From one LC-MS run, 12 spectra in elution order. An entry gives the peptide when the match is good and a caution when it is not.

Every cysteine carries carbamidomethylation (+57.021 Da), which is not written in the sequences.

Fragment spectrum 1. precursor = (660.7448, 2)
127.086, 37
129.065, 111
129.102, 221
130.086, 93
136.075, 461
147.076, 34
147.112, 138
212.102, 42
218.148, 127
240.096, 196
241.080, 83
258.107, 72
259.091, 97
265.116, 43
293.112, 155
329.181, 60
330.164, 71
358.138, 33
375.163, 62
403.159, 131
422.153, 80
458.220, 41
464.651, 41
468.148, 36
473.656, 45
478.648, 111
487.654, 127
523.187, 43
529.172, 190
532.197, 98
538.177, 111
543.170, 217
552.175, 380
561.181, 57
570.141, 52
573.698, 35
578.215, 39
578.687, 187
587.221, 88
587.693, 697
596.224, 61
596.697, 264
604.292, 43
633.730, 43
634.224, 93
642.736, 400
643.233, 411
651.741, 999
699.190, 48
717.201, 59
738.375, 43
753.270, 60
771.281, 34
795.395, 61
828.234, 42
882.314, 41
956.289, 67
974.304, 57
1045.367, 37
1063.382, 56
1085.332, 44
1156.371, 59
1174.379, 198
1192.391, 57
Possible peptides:
* EQYEEEQEAK + a calcium ion in place of two protons (+37.947 Da) (site open) [probable]
Neutral mass: 1319.475 Da
Peak annotations: y1-18 129.102, y1-17 130.086, imm(Y) 136.075, y1 147.112, y2 218.148, b2-18 240.096, b2-17 241.080, b2 258.107, int YE-28 265.116, int YE 293.112, y3-18 329.181, y3-17 330.164, b3-18 403.159, y4-17 458.220, y8-18^2 523.187, y8^2 532.197, y9-18^2 587.221, y9^2 596.224, y5 604.292, precursor-18^2 651.741, b5-18 699.190, b5 717.201, y6-18 753.270, y6 771.281, b6-18 828.234, y7-18 882.314, b7-18 956.289, b7 974.304, y8-18 1045.367, y8 1063.382, b8-18 1085.332, b9-18 1156.371, b9 1174.379

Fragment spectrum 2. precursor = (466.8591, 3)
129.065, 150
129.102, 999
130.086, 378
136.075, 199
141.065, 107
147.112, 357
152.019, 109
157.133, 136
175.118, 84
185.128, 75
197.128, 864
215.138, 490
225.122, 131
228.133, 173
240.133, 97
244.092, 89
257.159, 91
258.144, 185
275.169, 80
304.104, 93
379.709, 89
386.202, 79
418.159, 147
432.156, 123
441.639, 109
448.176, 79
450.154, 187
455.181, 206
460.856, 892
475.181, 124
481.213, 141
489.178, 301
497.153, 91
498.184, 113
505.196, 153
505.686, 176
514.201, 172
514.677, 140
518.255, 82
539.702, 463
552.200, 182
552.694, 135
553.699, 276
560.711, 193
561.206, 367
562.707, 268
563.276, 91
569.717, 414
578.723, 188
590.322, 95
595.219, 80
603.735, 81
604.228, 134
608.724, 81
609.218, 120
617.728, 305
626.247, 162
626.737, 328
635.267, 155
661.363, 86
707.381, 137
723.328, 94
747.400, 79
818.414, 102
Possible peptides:
* ELENEVENEQK with a calcium ion in place of two protons (+37.947 Da); the site is not settled [probable]
Neutral mass: 1397.555 Da
Peak annotations: y1-18 129.102, y1-17 130.086, y1 147.112, a2 215.138, b2-18 225.122, y2-18 257.159, y2-17 258.144, y2 275.169, y3-18 386.202, y7-18^2 448.176, precursor-18^3 460.856, y8-18^2 505.196, y8-17^2 505.686, y8^2 514.201, y4 518.255, y9-18^2 569.717, y9^2 578.723, y10^2 635.267

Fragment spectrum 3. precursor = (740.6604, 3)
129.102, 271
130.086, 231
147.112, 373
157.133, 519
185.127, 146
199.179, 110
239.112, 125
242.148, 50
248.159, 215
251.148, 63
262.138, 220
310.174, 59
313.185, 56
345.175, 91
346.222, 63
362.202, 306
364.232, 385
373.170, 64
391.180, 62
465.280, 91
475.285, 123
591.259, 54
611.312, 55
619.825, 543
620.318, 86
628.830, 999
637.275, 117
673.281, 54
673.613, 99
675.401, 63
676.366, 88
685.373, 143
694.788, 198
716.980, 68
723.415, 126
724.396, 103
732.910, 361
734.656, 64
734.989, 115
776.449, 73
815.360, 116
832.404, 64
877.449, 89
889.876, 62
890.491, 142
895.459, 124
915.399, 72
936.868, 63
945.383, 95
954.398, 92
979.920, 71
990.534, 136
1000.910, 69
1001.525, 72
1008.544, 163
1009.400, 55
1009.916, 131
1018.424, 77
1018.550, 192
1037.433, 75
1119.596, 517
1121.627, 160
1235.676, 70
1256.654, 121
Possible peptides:
* ALQEAHQQTLDDLQAEEDK with a calcium ion in place of two protons (+37.947 Da); the site is not settled [possible]
Neutral mass: 2218.959 Da
Peak annotations: y1-18 129.102, y1-17 130.086, y1 147.112, a2 157.133, b2 185.127, y2 262.138, b3 313.185, y3-18 373.170, y3 391.180, y5 591.259, b12^2 694.788, y18^3 716.980, precursor-18^3 734.656, precursor-17^3 734.989, b14^2 815.360, y7 832.404, y15^2 889.876, b16^2 915.399, y16-18^2 945.383, y16^2 954.398, b17^2 979.920, y17-17^2 1009.916, y17^2 1018.424, b18^2 1037.433

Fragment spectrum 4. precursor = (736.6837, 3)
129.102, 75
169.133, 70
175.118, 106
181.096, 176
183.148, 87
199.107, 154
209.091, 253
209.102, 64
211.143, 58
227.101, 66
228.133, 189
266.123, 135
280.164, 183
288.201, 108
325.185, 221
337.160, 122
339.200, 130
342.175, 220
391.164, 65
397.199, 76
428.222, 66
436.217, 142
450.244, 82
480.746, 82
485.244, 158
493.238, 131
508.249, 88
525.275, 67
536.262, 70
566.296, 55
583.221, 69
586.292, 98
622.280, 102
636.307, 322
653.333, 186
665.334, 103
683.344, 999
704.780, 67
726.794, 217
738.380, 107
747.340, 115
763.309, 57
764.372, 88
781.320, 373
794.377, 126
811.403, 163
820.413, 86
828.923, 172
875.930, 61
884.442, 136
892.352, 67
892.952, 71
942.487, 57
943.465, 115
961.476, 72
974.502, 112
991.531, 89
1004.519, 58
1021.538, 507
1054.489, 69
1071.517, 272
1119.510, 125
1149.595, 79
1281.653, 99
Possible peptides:
* EPVQGEIAHQPLQPTGPS(ph)SR [possible]
* EPVQGEIAHQPLQPTGPSS(ph)R [possible]
Positional isomers that this scan does not fully resolve.
Neutral mass: 2207.029 Da
Peak annotations (top candidate): y1 175.118, int PL-28 183.148, a2 199.107, b2-18 209.091, int AH 209.102, int PL 211.143, b2 227.101, int VQ 228.133, int HQ 266.123, int PVQ 325.185, int AHQ 337.160, int QPL 339.200, y7-98^2 342.175, y7^2 391.164, y4-98 428.222, b4-18 436.217, int IAHQ 450.244, y5-98 485.244, b5-18 493.238, b10-18^2 536.262, y5 583.221, y6-98 586.292, b6-18 622.280, y7-98 683.344, y7-18 763.309, y7 781.320, y8-98 811.403, y16-98^2 828.923, y8-17 892.352, y17-98^2 892.952, y18-98^2 942.487, b9-18 943.465, b9 961.476, y10-98 1021.538, b10-18 1071.517, y10 1119.510, y11-98 1149.595, b12-18 1281.653

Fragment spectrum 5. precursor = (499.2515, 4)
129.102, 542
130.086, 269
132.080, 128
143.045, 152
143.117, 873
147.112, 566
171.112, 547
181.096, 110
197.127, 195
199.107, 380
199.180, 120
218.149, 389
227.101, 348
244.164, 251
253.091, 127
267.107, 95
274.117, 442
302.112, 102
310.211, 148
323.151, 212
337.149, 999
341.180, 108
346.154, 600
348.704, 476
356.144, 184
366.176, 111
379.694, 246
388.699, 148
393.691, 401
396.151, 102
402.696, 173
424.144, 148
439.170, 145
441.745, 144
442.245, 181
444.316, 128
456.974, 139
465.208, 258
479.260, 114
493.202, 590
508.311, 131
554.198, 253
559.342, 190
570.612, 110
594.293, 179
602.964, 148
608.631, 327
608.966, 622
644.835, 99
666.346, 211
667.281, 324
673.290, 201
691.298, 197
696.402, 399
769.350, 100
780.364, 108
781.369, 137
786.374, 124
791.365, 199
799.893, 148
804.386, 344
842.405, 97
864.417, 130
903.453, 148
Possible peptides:
* VAPEEHPTLLTEAPLNPK, carrying a calcium ion in place of two protons (+37.947 Da) at an undetermined site [possible]
Neutral mass: 1992.977 Da
Peak annotations: y1-18 129.102, y1-17 130.086, a2 143.117, y1 147.112, b2 171.112, y2 244.164, b6-18^2 323.151, y3-17 341.180, int PEE 356.144, int EEH 396.151, int EHPT 465.208, int PEEH 493.202, y16^3 608.631, y16^3 isotope 608.966, y12^2 666.346, int PEEHPT 691.298

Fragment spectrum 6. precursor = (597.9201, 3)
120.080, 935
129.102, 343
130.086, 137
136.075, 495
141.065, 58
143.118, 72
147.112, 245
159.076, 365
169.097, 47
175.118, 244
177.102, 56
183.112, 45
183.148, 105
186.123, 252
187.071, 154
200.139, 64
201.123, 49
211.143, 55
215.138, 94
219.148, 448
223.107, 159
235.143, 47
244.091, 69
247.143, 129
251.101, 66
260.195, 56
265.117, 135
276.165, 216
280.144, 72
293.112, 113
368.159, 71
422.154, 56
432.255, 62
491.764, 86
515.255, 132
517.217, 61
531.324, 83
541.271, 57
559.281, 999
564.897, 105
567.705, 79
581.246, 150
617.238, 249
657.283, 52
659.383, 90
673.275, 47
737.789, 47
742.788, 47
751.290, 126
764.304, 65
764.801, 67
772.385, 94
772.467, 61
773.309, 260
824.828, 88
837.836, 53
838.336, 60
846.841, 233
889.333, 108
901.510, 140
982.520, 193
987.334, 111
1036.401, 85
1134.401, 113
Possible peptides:
* VFAENEYGIGDPGETR + a calcium ion in place of two protons (+37.947 Da) (site open) [possible]
Neutral mass: 1790.738 Da
Peak annotations: imm(F) 120.080, imm(Y) 136.075, int GE-28 159.076, y1 175.118, int GE 187.071, a2 219.148, y4-17^2 223.107, int EN 244.091, b2 247.143, y2 276.165, y5^2 280.144, y5-18 541.271, y5 559.281, y15^3 564.897, y6-17 657.283, y12^2 673.275, y13^2 737.789, y14-18^2 764.304, y14-17^2 764.801, y14^2 773.309, y15-18^2 837.836, y15-18^2 isotope 838.336, y15^2 846.841

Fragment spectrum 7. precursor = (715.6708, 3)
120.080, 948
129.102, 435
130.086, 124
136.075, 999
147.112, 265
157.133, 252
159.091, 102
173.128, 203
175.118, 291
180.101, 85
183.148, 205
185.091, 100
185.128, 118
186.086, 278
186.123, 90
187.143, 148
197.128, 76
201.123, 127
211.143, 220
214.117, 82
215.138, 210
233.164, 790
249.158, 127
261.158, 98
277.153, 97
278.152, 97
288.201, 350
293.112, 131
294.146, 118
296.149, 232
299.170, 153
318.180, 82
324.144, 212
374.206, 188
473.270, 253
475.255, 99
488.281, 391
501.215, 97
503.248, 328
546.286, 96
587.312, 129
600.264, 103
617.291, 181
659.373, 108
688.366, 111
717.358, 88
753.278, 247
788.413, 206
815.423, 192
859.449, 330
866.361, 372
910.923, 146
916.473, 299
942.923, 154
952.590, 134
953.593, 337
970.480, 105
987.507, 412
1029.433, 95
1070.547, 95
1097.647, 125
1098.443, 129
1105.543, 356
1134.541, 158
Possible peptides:
* N(deam)AAHEDGGIYSLTVENPAGTK [possible]
Neutral mass: 2143.991 Da
Peak annotations: y1-18 129.102, y1-17 130.086, imm(Y) 136.075, y1 147.112, y4-17^2 180.101, y5 473.270, y6 587.312, b8 753.278, y8 815.423, b9 866.361, y9 916.473, b10 1029.433, b11-18 1098.443

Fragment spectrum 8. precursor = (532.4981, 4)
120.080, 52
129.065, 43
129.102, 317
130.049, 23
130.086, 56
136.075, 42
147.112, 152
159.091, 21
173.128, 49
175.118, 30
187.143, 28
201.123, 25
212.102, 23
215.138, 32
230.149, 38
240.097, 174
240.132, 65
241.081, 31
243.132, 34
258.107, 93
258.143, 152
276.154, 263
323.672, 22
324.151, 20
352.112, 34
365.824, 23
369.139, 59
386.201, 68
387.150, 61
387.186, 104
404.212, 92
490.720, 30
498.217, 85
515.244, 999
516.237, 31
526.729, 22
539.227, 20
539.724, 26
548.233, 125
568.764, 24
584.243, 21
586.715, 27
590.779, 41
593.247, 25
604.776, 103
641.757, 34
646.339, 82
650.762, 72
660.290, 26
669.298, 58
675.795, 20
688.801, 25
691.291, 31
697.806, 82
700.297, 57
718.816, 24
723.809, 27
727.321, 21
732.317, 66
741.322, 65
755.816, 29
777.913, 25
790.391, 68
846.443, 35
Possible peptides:
* TKLEQQVDDLEGSLEQEK and a calcium ion in place of two protons (+37.947 Da), position not fixed by the fragments [probable]
Neutral mass: 2125.963 Da
Peak annotations: y1-18 129.102, y1-17 130.086, y1 147.112, int SL-28 173.128, int SL 201.123, int LE-28 215.138, b2 230.149, int EQ-18 240.097, int LE 243.132, int EQ 258.107, y2-18 258.143, y2 276.154, y5^2 323.672, int EQE-18 369.139, y3-18 386.201, int EQE 387.150, y3-17 387.186, y3 404.212, b8^2 490.720, y4-18 515.244, b9-18^2 539.227, b9-17^2 539.724, b9^2 548.233, b10^2 604.776, y11-18^2 641.757, y5 646.339, y11^2 650.762, b11-18^2 660.290, b11^2 669.298, b12-18^2 688.801, y12-18^2 691.291, b12^2 697.806, y12^2 700.297, b13-18^2 732.317, b13^2 741.322, y13-17^2 755.816, y7 790.391

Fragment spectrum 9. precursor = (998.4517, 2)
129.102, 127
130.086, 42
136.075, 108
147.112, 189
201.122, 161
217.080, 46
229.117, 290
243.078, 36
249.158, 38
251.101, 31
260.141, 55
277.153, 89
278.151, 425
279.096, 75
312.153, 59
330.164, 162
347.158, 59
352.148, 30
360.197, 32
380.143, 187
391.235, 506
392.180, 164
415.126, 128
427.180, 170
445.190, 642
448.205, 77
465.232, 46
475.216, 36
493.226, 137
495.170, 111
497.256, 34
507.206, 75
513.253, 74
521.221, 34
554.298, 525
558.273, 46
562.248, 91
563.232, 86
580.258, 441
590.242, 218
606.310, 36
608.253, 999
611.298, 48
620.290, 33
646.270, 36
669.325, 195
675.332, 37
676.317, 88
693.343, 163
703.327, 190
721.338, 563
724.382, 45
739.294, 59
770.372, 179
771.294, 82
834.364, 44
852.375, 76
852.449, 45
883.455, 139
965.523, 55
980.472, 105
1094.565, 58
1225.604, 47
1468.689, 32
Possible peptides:
* ME(-h2o)GDLNEMEIQLNHANR [unlikely]
* MEGD(-h2o)LNEMEIQLNHANR [unlikely]
Positional isomers that this scan does not fully resolve.
Neutral mass: 1994.889 Da
Peak annotations (top candidate): b2 243.078, y3 360.197, b4 415.126, y4 497.256, y5 611.298, y6 724.382, b7 771.294, y8 965.523, y9 1094.565, y10 1225.604, y12 1468.689

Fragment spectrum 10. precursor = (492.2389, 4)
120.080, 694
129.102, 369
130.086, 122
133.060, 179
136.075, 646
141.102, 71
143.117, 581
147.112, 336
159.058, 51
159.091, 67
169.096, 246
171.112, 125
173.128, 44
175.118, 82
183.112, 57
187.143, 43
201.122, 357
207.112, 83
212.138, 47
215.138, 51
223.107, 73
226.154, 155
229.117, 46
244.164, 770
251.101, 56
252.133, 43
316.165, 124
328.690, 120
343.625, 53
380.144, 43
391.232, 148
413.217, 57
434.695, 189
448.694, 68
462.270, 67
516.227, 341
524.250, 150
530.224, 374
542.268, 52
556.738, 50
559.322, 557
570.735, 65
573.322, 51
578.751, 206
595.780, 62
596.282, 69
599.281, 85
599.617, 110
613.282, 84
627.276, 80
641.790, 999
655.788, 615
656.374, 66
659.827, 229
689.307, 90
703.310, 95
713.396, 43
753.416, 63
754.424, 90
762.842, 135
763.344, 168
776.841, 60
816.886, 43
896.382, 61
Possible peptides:
* AVYAQDPLYPPGPPAFPK with a calcium ion in place of two protons (+37.947 Da) (unlocalised) [probable]
Neutral mass: 1964.926 Da
Peak annotations: imm(F) 120.080, y1-18 129.102, y1-17 130.086, imm(Y) 136.075, a2 143.117, y1 147.112, b2 171.112, y2-18 226.154, y2 244.164, int PPG 252.133, b3-18 316.165, y6^2 328.690, y3 391.232, int PPAF 413.217, y4 462.270, y5 559.322, y6 656.374, y7 713.396, y15^2 816.886, b8 896.382

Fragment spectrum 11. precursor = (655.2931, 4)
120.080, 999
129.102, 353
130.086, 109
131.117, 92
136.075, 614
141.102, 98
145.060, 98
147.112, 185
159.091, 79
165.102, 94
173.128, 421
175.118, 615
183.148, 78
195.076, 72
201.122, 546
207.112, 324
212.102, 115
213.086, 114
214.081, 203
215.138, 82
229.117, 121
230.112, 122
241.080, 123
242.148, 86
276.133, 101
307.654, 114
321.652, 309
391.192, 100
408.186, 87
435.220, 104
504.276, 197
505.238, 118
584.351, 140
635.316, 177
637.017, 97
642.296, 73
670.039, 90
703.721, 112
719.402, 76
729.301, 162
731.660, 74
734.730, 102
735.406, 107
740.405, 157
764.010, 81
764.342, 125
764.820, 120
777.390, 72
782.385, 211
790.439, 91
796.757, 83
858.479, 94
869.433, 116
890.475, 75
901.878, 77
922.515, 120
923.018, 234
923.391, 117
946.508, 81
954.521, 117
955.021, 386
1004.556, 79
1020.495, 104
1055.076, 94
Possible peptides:
* QEAPPHIFSISDNAYQFMLTDR with a calcium ion in place of two protons (+37.947 Da) (unlocalised) [possible]
Neutral mass: 2617.143 Da
Peak annotations: imm(F) 120.080, imm(Y) 136.075, int SI-28 173.128, y1 175.118, int SI 201.122, int LT 215.138, a2 230.112, b2-17 241.080, int QF 276.133, b6-18^2 321.652, y3 391.192, b4-18 408.186, int FSIS 435.220, y4 504.276, b5-18 505.238, y5 635.316, b6-18 642.296, b13-17^2 729.301, y18^3 731.660, y19^3 764.010, y19^3 isotope 764.342, b14-17^2 764.820, y6 782.385, y15^2 923.391

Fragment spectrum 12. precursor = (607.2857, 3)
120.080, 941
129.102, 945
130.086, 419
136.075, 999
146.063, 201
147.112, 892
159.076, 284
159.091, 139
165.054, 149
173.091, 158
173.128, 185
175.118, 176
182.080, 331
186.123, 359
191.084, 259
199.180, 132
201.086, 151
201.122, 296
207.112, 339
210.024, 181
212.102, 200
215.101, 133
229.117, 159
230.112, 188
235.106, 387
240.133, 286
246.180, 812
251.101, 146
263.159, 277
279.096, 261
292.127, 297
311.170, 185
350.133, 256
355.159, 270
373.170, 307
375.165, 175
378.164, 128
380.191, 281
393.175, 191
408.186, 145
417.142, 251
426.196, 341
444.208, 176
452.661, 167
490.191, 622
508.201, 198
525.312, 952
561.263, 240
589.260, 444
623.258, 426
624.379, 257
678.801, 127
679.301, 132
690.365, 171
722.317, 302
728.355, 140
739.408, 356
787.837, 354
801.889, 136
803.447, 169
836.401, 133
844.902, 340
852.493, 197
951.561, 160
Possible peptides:
* MSFVNSEAILDITDVK with a calcium ion in place of two protons (+37.947 Da) (unlocalised) [possible]
Neutral mass: 1818.835 Da
Peak annotations: imm(F) 120.080, y1-18 129.102, y1-17 130.086, y1 147.112, a2 191.084, y2 246.180, y6 690.365, y7 803.447, y15^2 844.902

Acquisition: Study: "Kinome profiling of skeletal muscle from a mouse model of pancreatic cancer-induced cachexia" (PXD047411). Organism of origin: Mus musculus. The study examines how pancreatic cancer-induced cachexia changes the active kinome of skeletal muscle. Mice received orthotopic pancreatic cancer cells or a sham surgery. Quadriceps muscle was collected when tumour-bearing mice showed cachexia and was profiled by kinase inhibitor bead enrichment and LC-MS/MS. Recorded for this sample: strain: C57BL/6J; material: quadriceps muscle; extract: multiplexed kinase inhibitor bead enrichment. Peptides were produced with trypsin as the protease. Spectra from Q Exactive HF, fragmentation method HCD.